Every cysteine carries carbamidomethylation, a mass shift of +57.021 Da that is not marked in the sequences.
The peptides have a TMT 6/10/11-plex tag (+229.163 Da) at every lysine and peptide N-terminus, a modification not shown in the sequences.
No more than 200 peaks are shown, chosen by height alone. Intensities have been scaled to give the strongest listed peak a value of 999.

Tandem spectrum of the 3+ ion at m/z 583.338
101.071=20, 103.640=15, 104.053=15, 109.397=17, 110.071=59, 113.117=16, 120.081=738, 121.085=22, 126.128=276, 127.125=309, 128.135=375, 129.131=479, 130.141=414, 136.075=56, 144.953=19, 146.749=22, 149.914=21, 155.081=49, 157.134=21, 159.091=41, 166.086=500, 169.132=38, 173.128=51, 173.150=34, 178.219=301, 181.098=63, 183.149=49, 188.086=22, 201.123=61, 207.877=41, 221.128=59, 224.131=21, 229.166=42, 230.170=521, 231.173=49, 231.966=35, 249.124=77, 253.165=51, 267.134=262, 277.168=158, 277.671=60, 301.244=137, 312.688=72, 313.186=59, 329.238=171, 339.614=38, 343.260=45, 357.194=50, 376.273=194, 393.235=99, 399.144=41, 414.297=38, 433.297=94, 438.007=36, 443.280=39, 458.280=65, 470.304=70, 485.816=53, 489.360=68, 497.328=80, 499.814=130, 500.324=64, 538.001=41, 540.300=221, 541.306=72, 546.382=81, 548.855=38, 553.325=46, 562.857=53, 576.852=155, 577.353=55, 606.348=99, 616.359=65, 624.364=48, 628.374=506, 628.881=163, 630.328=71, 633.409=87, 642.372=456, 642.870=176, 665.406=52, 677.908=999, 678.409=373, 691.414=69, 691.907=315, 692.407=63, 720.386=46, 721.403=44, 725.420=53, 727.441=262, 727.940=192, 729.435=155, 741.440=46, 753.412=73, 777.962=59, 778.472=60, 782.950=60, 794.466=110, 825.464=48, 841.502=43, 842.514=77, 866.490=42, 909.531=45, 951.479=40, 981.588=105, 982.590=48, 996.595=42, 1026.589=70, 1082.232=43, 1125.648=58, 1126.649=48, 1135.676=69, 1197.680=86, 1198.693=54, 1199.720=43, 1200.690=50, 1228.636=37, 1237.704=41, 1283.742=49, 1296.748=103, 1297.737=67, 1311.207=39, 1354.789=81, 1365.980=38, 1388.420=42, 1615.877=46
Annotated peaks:
imm M 104.053
imm F 120.081
imm F 13C 121.085
tag reporter 126.128
tag reporter 127.125
tag reporter 128.135
tag reporter 129.131
tag reporter 130.141
y1 166.086
whole tag 230.170
whole tag 13C 231.173
y2-H2O 249.124
y2 267.134
a1 301.244
b1 329.238
b2 458.280
b7^2+ 499.814
b9^2+ 576.852
b9^2+ 13C 577.353
b10^2+ 642.372
b10^2+ 13C 642.870
b11^2+ 691.907
b11^2+ 13C 692.407
b5 729.435
b12^2+ 741.440
b6 842.514
b7-NH3 981.588
b7-NH3 13C 982.590
b9-NH3 1135.676
b10 1283.742
Peptide call: VETGILRPGMVVTF
Match probability: 0.99
PTMs: only the fixed ones
Monoisotopic mass: 1746.9905 Da
Bonds covered: 10 of 13
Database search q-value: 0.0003
From protein: Elongation factor 1-alpha 2 (Eef1a2, P62631)
Position in protein: 267-280
Measured neutral mass: 1746.992 Da
Specificity: one end was not made by the enzyme
Residues the ladder does not order: T3-I5, P8-G9

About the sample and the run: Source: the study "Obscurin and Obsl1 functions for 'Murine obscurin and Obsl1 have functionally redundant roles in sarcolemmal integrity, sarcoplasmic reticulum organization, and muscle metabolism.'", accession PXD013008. Origin (species): Mus musculus. Conditions of this sample: run type: fraction series; material: soleus muscle. Proteolysis: trypsin. Mass spectrometer: LTQ Orbitrap Elite. Fragmentation method: HCD.